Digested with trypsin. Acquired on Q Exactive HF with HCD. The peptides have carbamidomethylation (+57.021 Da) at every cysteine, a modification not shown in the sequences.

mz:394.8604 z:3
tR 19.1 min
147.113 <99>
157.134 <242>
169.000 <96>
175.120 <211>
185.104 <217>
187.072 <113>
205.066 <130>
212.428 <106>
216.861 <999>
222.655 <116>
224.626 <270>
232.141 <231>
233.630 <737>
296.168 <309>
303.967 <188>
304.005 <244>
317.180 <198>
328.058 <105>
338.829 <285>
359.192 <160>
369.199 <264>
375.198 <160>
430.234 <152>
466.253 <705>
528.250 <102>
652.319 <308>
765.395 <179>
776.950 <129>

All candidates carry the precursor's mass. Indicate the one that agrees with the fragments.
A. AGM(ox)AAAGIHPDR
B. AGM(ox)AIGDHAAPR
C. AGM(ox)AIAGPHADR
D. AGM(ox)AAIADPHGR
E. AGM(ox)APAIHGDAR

Option D.

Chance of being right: 99%
Matched peaks: 175.120 is y1 | 232.141 is y2 | 369.199 is y3 | 185.104 is y3++ | 466.253 is y4 | 233.630 is y4++ | 652.319 is y6 | 765.395 is y7 | 187.072 is int. AD | 205.066 is int. GM(ox)